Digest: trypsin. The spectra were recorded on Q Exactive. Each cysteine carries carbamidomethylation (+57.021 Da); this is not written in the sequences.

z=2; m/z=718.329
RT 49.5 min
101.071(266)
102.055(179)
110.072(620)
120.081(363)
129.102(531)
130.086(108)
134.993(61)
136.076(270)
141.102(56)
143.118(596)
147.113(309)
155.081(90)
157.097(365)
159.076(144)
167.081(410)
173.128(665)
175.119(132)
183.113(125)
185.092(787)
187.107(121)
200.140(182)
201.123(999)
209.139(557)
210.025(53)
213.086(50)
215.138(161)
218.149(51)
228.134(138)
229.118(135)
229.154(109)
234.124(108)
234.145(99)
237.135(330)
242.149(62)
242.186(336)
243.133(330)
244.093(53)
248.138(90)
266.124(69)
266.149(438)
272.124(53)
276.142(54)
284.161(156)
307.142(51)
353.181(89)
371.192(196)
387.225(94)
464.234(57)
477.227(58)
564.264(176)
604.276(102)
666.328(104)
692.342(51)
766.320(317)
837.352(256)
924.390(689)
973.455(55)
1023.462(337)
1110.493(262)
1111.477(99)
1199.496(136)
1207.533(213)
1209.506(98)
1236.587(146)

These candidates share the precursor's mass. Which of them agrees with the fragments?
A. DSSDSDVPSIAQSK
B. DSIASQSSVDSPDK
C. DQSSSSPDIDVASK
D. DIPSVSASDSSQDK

Answer: D
Count the b and y ions that match: 2 for A, 1 for B, 3 for C and 11 for D.

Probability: 99%
Marked peaks: 147.113 [y_1], 477.227 [y_4], 564.264 [y_5], 766.320 [y_7], 837.352 [y_8], 924.390 [y_9], 1023.462 [y_10], 1110.493 [y_11], 1207.533 [y_12], 604.276 [y_12++], 229.118 [b_2], 129.102 [y_1-H2O], 130.086 [y_1-NH3], 201.123 [a_2], 266.149 [int(PSV-H2O)], 284.161 [int(PSV)], 371.192 [int(PSVS)], 101.071 [Imm-Q]